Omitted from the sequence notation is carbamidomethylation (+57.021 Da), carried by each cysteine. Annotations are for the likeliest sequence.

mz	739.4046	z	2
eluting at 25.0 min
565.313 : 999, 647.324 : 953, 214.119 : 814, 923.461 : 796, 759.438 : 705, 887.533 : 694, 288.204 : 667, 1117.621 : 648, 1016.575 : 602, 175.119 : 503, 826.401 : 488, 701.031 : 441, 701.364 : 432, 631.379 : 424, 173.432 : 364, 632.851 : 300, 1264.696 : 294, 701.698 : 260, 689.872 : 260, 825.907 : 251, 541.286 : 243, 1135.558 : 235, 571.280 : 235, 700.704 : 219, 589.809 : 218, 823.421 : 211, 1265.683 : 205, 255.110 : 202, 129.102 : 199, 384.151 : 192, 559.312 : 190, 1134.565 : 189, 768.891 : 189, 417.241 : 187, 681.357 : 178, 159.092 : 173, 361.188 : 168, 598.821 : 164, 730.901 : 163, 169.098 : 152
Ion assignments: 175.119 y1, 214.119 b2, 288.204 y2, 361.188 b3, 559.312 y9^2, 631.379 y5, 632.851 y10^2, 681.357 y11-NH3^2, 689.872 y11^2, 701.364 b6-H2O, 759.438 y6, 887.533 y7, 1016.575 y8, 1117.621 y9, 1264.696 y10
Candidate: VNFTEKQTLEIR [99%]
Modified residues: none
Formula: C65H108N18O21
Matched intensity: 46%
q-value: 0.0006
From protein: Major outer membrane protein (HMPREF0397_1003, D5RCR8)
Position in protein: 100-111
Protein's organism: Fusobacterium nucleatum
Neutral mass: 1476.795 Da

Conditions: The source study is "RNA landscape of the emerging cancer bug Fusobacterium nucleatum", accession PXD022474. The biological source of the sample is Fusobacterium nucleatum subsp. nucleatum ATCC 23726. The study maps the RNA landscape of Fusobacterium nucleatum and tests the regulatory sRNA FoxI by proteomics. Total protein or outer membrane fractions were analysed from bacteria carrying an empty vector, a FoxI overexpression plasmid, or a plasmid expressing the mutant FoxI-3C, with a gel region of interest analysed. Sample details: strain: ATCC 23726. The digesting enzyme was trypsin. Fragment spectra were generated by HCD and measured on Orbitrap Fusion.